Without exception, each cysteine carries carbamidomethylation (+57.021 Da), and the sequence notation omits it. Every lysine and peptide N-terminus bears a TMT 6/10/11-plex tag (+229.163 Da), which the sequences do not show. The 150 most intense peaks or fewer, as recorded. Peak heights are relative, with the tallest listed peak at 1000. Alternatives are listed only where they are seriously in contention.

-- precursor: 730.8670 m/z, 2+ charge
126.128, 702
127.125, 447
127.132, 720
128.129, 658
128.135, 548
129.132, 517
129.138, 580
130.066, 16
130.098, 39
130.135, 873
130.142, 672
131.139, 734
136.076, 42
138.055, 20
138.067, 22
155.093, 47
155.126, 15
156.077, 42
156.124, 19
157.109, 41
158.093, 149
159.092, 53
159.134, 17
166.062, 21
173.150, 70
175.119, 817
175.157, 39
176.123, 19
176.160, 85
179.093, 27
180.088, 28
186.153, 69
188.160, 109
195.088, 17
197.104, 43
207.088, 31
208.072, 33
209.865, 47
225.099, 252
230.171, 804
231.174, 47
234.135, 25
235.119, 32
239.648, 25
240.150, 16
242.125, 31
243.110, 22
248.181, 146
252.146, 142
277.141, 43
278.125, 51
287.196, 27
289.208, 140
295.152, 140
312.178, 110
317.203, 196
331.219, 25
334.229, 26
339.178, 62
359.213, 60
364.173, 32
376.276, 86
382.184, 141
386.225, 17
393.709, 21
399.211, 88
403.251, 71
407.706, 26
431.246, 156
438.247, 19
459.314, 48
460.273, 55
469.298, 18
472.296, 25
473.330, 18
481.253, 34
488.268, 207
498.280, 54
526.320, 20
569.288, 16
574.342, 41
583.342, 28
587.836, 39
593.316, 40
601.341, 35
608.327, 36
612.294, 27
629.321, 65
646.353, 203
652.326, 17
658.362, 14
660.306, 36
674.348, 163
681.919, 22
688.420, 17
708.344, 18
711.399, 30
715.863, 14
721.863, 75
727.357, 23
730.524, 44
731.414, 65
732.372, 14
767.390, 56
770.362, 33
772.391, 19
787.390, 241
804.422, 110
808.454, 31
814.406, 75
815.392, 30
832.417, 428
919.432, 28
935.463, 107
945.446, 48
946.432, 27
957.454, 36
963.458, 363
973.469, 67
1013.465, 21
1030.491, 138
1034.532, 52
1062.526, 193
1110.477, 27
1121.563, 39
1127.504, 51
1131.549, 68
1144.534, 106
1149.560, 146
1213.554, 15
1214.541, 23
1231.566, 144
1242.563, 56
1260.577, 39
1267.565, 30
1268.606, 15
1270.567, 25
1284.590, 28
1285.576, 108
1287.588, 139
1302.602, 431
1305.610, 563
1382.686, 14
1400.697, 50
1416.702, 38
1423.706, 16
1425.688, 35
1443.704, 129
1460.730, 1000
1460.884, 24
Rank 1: SNGWGTMVSHR
Conf.: 99%
Not ruled out: none
PTMs: only the fixed ones
Error: +0.1 ppm
Measured neutral mass: 1459.719 Da
Residues the ladder does not order: G5-T6
Annotation:
- 126.128: reporter
- 127.125: reporter
- 127.132: reporter
- 128.129: reporter
- 128.135: reporter
- 129.132: reporter
- 129.138: reporter
- 130.135: reporter
- 130.142: reporter
- 131.139: reporter
- 157.109: y1-H2O
- 158.093: y1-NH3
- 159.092: imm(W)
- 175.119: y1
- 176.123: y1 M+1
- 197.104: int(SH-CO)
- 207.088: int(SH-H2O)
- 225.099: int(SH)
- 230.171: whole tag
- 231.174: whole tag M+1
- 289.208: a1
- 295.152: y2-NH3
- 312.178: y2
- 317.203: b1
- 382.184: y3-NH3
- 399.211: y3
- 403.251: a2
- 431.246: b2
- 460.273: a3
- 481.253: y4-NH3
- 488.268: b3
- 498.280: y4
- 612.294: y5-NH3
- 629.321: y5
- 646.353: a4
- 674.348: b4
- 721.863: parent-H2O^2
- 770.362: y7-NH3
- 787.390: y7
- 804.422: a6
- 814.406: b6-H2O
- 815.392: b6-NH3
- 832.417: b6
- 935.463: a7
- 945.446: b7-H2O
- 946.432: b7-NH3
- 963.458: b7
- 973.469: y8
- 1013.465: y9-NH3
- 1030.491: y9
- 1034.532: a8
- 1062.526: b8
- 1121.563: a9
- 1127.504: y10-NH3
- 1131.549: b9-H2O
- 1144.534: y10
- 1149.560: b9
- 1268.606: b10-H2O
- 1460.730: parent

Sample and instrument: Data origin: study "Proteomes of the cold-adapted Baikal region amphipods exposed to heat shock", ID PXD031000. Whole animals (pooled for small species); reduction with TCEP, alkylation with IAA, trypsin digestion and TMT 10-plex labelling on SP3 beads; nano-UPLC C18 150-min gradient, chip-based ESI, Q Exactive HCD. Sample conditions: organism: Eulimnogammarus verrucosus; material: whole body; mixed conditions: heat shock (24.6 °C, 24 h), control 6 °C before and after exposition, pooled reference. Peptides were produced with trypsin as the protease. Measurements were performed with Q Exactive as the instrument. Fragment peaks have been charge-reduced to 1+ wherever their charge could be determined.